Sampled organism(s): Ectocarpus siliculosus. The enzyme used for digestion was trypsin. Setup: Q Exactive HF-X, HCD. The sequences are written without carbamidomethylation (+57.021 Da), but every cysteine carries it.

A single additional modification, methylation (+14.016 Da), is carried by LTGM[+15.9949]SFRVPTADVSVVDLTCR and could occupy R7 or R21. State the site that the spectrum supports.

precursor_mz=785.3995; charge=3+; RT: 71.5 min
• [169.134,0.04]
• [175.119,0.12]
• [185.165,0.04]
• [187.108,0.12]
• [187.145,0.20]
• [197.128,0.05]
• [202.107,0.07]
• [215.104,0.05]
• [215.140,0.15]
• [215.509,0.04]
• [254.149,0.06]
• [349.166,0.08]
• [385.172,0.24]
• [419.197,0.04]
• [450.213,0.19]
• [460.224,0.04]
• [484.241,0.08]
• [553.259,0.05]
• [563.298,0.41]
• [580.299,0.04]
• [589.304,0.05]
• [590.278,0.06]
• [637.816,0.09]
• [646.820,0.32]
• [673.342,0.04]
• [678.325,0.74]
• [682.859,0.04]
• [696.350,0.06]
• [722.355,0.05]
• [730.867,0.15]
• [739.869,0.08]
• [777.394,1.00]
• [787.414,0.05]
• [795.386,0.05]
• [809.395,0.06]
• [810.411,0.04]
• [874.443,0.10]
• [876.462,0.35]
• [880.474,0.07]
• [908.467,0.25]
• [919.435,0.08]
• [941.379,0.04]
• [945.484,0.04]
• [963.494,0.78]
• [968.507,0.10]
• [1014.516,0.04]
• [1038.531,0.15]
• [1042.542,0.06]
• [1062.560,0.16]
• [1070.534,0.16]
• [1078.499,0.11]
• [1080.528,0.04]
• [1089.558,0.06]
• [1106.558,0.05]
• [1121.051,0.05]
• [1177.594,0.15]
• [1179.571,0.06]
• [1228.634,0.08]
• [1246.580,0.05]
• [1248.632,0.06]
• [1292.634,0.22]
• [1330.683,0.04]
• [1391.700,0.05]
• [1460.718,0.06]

The peptide is LTGM[+15.9949]SFRVPTADVSVVDLTCR[+14.0157], with the modification on R21. Looking at y5+ at 678.325, y6+ at 777.394 and y8+ at 963.494, the match is with R21, not with R7.

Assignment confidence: 99%
Identified fragments: 777.39 (y6+) | 963.49 (y8+) | 678.33 (y5+) | 563.30 (y4+) | 876.46 (y7+) | 646.82 (b12++) | 908.47 (b8+) | 385.17 (int(PTAD)) | 1292.63 (b12+) | 187.15 (a2+) | 450.21 (y3+) | 1070.53 (y19++) | 1062.56 (y9+) | 730.87 (b14-H2O++) | 1177.59 (parent++) | 215.14 (b2+) | 1038.53 (y19-CH4SO++) | 187.11 (int(VS)) | 968.51 (y17++) | 637.82 (b12-H2O++) | 484.24 (int(PTADV)) | 739.87 (b14++) | 1228.63 (b12-CH4SO+) | 349.17 (y2+) | 880.47 (a8+) | 254.15 (b3-H2O+) | 809.40 (b7+) | 1248.63 (y11+) | 696.35 (b13++) | 1460.72 (b14-H2O+) | 1121.05 (y20++) | 589.30 (b11++) | 1391.70 (b13+) | 1106.56 (b10+) | 197.13 (b2-H2O+) | 215.10 (int(DV)) | 945.48 (y8-H2O+) | 419.20 (b4+) | 580.30 (b11-H2O++)